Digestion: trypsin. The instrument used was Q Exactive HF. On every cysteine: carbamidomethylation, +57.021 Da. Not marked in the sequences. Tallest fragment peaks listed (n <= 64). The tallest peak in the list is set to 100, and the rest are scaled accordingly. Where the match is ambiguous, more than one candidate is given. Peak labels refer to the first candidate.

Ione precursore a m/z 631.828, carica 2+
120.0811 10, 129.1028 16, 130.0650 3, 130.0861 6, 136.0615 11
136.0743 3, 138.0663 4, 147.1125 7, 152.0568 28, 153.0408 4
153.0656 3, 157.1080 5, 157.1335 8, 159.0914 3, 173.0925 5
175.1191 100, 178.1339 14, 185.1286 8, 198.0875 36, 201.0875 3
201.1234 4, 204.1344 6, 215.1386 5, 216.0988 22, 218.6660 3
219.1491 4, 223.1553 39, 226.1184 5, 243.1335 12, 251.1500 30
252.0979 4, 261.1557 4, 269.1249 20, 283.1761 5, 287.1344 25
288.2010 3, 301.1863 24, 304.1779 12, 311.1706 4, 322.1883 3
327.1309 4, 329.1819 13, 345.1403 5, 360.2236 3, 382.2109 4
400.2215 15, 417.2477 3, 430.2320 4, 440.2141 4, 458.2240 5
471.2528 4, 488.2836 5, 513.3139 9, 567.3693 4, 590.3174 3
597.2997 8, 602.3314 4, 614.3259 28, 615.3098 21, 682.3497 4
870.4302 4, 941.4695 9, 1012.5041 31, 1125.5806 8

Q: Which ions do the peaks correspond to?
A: y1 = 175.1191; y2 = 288.2010; y6 = 682.3497; y8 = 870.4302; y9 = 941.4695; y10 = 1012.5041; y11 = 1125.5806; b2 = 251.1500; b3 = 322.1883; y1-H2O = 157.1080; b3-H2O = 304.1779; a2 = 223.1553; Y immonium = 136.0743

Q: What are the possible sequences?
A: HLAASTSGYSIR 99%

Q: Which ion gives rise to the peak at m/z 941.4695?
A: What appears at m/z 941.4695 is y9, namely the last 9 residues (ASTSGYSIR), charge 1+.

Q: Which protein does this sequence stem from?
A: Type VI secretion system tube protein Hcp (PMI2812, B4EZ52, Proteus mirabilis), residues 143 to 154.

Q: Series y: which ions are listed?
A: y1, y2, y6, y8, y9, y10 and y11.